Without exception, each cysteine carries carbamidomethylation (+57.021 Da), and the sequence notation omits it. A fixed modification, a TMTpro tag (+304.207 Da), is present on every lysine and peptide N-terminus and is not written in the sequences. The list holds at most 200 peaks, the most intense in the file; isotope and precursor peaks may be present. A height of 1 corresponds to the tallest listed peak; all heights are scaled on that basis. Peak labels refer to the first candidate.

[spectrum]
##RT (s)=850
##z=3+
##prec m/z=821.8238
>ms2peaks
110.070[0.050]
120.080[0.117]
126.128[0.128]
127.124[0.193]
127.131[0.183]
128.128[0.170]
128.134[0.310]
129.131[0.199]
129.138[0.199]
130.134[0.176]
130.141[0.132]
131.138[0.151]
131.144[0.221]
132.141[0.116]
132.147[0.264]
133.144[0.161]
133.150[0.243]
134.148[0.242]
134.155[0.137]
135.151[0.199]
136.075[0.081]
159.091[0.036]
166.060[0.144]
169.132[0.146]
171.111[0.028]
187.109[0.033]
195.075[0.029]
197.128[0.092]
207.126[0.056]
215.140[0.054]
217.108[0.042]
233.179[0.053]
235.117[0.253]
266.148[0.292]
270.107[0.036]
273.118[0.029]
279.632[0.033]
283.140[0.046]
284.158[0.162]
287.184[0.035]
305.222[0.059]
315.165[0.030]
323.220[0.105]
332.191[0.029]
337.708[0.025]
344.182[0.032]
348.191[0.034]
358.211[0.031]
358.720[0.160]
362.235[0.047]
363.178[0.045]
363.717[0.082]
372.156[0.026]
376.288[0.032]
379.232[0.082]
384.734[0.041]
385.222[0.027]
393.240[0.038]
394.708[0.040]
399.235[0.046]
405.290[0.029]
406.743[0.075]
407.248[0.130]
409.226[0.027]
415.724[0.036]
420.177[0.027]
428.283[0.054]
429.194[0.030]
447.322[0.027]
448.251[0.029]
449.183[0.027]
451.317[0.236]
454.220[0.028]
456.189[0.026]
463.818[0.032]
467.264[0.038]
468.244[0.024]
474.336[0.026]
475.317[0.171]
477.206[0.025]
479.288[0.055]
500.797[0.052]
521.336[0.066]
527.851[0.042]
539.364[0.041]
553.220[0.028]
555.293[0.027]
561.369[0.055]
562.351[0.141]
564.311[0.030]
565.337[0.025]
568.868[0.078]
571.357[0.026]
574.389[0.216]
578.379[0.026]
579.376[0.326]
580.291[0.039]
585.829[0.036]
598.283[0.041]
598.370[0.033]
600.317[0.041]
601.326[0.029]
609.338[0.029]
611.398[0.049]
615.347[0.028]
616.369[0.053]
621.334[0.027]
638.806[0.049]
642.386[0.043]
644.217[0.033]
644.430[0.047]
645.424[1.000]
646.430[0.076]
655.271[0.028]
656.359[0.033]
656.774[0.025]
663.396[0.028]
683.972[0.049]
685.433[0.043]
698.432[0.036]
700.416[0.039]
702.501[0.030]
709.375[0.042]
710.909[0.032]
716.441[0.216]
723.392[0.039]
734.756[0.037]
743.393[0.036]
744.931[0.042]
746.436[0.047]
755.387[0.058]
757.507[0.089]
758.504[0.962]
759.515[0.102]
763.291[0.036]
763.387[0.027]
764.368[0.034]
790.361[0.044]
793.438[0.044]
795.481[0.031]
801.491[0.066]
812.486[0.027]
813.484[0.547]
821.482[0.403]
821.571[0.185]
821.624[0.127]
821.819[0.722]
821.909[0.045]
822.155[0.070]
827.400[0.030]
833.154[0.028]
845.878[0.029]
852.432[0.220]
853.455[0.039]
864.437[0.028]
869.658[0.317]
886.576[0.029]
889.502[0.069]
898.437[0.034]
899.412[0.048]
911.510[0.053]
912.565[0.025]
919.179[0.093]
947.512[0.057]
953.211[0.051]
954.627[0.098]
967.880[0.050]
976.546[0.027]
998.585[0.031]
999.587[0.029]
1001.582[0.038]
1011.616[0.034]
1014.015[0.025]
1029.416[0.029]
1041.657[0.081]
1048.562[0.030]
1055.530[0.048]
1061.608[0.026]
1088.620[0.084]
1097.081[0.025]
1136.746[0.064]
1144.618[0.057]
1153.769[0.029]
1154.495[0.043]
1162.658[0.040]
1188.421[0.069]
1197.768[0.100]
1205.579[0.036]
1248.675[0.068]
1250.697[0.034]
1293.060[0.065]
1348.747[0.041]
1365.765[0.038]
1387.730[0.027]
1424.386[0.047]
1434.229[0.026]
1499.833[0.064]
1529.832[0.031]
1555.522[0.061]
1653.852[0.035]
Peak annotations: 451.317 y(1) +K, 579.376 y(2) +Q, 716.441 y(3) +H, 358.720 y(3)²⁺, 813.484 y(4) +P, 407.248 y(4)²⁺, 912.565 y(5) +V, 1162.658 y(7) +YS, 362.235 b(1) +G, 475.317 b(2) +L, 574.389 b(3) +V, 645.424 b(4) +A, 758.504 b(5) +I, 954.627 b(7) +PV, 1041.657 b(8) +S, 561.369 y(2)-H2O, 562.351 y(2)-NH3, 795.481 y(4)-H2O, 1136.746 b(9)-H2O, 447.322 a(2), 821.819 precursor³⁺, 169.132 PV-CO internal, 171.111 VA internal, 187.109 VS internal, 197.128 PV internal, 235.117 PH internal, 266.148 PVS-H2O internal, 284.158 PVS internal, 348.191 SIF internal, 363.178 PHQ internal, 110.070 H immonium, 120.080 F immonium, 136.075 Y immonium, 126.128 tag reporter, 127.124 tag reporter, 127.131 tag reporter, 128.128 tag reporter, 128.134 tag reporter, 129.131 tag reporter, 129.138 tag reporter, 130.134 tag reporter, 130.141 tag reporter, 131.138 tag reporter, 131.144 tag reporter, 132.141 tag reporter, 132.147 tag reporter, 133.144 tag reporter, 133.150 tag reporter, 134.148 tag reporter, 134.155 tag reporter, 135.151 tag reporter, 646.430 b(4) 13C, 822.155 precursor³⁺ 13C
Potential peptides:
- GLVAIPVSIFYSVPHQK	secure, 99%
Elemental formula: C105[13C]14H189N23[15N]4O28
Precursor mass error: -2.1 ppm
Share of listed intensity explained: 58%
Cleavages seen: 13 of 16
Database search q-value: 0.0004
Organism: Homo sapiens
Residues the ladder does not order: P6-V7, I9-F10, Y11-S12

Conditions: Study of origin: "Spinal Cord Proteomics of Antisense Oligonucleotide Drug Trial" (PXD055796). Taxonomy: Homo sapiens. Sample details: run type: fraction series; material: spinal cord tissue; extract: high-pH reversed-phase peptide fraction; fraction: 62. For digestion, trypsin was used. The measurements used Orbitrap Astral as the mass spectrometer and HCD for fragmentation.